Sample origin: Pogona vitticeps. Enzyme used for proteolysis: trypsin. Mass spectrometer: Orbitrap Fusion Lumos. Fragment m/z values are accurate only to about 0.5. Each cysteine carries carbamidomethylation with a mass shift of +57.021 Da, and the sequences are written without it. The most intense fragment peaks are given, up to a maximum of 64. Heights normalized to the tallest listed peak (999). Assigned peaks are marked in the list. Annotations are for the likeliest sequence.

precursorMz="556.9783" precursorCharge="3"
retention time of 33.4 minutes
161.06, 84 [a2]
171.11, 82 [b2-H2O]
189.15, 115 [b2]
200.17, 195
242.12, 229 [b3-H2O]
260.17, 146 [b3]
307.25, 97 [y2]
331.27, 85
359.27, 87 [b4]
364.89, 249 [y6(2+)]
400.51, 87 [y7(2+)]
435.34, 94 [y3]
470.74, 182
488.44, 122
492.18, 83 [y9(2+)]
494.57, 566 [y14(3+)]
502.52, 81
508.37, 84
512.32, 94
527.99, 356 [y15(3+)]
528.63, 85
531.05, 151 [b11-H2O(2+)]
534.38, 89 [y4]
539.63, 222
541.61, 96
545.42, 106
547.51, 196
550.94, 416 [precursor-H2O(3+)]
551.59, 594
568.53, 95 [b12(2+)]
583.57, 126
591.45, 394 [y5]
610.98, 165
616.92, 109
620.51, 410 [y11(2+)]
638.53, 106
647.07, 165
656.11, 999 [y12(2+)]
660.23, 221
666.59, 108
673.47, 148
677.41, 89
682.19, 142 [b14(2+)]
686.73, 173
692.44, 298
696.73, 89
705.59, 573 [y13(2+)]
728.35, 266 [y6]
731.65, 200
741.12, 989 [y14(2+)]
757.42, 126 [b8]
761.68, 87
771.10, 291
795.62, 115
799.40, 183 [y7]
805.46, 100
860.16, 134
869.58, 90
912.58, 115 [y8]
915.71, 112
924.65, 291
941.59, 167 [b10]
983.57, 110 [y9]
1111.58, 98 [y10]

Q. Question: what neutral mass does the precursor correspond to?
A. The expression (m/z − 1.00728) × 3 evaluates to 1667.913 Da.

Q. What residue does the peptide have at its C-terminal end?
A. Lysine, i.e. K.

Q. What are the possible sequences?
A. STAVAKQALAHGVKCK
ID confidence: firm, 99%
Other possibilities: -

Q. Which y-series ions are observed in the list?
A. y2, y3, y4, y5, y6, y7, y8, y9, y10, y11, y12, y13, y14 and y15.

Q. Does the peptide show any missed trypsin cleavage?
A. No cut occurred after K6 and K14, so the count is 2.

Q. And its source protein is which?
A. Aconitate hydratase, mitochondrial (ACO2, A0A6J0T4R1), residues 398 to 413.

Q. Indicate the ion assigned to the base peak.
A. Ion y12(2+) is the peak at m/z 656.11: the last 12 residues (AKQALAHGVKCK), charge 2+.